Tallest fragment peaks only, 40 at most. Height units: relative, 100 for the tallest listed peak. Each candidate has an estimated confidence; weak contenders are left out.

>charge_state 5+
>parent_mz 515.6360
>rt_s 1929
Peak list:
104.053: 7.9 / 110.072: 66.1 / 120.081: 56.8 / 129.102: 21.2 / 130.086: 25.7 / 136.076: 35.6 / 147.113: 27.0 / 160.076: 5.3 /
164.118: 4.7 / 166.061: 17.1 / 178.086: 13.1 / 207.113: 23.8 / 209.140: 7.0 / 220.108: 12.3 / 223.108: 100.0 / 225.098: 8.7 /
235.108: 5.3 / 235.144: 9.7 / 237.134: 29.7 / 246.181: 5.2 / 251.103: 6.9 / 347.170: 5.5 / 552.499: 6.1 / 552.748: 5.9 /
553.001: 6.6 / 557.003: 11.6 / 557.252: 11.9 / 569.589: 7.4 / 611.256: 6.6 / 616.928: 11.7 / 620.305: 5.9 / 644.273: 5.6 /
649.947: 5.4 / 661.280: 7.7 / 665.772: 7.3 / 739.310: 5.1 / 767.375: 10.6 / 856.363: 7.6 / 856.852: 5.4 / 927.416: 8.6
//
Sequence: SYVHSFFGC[Carbamidomethyl]RPC[Carbamidomethyl]ATHFENMVK (0.90)
Modified residues: carbamidomethylation on C9 and carbamidomethylation on C12 | Calculated mass: 2573.1402 Da | Backbone bonds with an ion: 7 of 20 | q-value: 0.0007 | Protein match: Sulfhydryl oxidase (LOC106584316, A0A1S3PBL0) | Organism: Salmo salar | Neutral mass: 2573.144 Da | Residues the ladder does not order: S1-Y2, V3-F6, G8-H15, E17-M19
Matched peaks: immonium M (104.053), immonium H (110.072), immonium F (120.081), y1-H2O (129.102), y1-NH3 (130.086), immonium Y (136.076), y1 (147.113), int(SF-CO) (207.113), int(VH-CO) (209.140), a2 (223.108), int(HS) (225.098), int(SF) (235.108), int(VH) (237.134), y2 (246.181), b2 (251.103), y14+++ (569.589), y5 (620.305), y6 (767.375), y15++ (927.416)

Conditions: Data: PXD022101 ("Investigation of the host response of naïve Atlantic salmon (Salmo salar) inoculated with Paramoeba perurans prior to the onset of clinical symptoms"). Species sampled: Salmo salar. Serum diluted in Tris/SDS buffer, reduced with DTT, FASP clean-up, iodoacetamide alkylation, trypsin digestion, C18 StageTip desalting; 60 min C18 nanoLC gradient, Q Exactive data-dependent top-12 HCD, label-free. Experimental condition: material: blood serum. Proteins were subjected to digestion with trypsin. MS2 spectra: HCD, acquired on Q Exactive.